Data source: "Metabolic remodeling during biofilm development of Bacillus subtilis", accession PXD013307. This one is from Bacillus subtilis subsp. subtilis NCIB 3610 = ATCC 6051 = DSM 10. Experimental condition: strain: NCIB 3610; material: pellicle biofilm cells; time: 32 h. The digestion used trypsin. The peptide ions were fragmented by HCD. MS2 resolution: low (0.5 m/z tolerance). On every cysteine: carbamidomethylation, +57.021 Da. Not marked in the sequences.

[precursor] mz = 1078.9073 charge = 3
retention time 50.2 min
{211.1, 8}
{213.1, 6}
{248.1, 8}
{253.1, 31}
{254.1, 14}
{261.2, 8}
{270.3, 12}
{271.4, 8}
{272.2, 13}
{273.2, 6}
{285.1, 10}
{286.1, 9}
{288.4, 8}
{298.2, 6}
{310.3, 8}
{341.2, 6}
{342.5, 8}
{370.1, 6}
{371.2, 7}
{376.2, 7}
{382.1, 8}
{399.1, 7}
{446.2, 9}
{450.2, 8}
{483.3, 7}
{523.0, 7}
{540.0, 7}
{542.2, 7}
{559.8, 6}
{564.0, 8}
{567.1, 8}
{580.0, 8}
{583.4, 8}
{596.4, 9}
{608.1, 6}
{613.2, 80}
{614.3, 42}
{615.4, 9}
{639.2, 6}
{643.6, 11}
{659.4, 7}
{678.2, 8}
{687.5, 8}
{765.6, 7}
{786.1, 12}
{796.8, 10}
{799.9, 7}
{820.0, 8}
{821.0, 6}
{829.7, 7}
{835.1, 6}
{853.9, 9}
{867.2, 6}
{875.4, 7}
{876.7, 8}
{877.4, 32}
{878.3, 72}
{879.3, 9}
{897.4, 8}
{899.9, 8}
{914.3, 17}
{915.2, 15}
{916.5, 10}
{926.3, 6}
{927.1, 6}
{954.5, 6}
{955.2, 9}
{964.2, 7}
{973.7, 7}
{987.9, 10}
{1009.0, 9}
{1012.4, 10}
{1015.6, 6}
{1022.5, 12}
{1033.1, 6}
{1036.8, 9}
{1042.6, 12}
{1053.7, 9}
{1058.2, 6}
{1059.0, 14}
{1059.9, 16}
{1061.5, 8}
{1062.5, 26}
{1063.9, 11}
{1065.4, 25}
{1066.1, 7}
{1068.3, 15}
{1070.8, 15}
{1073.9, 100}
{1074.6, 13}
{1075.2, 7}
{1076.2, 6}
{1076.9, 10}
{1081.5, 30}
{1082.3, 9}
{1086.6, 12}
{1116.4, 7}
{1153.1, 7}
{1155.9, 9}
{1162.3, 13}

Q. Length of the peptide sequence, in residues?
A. Peptide length = 29 residues.

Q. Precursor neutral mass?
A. 3233.700 Da; that is (m/z − 1.00728) times 3.

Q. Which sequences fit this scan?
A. IREVDALTGEILGDRDHVAIFPASHFVTR
Confidence in the match: secure

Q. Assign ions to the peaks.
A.
659.4 → y5
914.3 → y8
1061.5 → y9
270.3 → b2
613.2 → b5
820.0 → b15^2+
897.4 → y8-NH3
253.1 → b2-NH3
382.1 → b3-NH3
371.2 → a3
877.4 → b16^2+ or y15^2+
614.3 → b5 M+1

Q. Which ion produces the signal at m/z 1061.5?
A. mz=1061.5; ion=y9; description=the last 9 residues (FPASHFVTR), charge 1+

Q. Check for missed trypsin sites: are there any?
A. Yes, 2: after R2 and R15.

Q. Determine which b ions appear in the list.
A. b2, b5 and b15.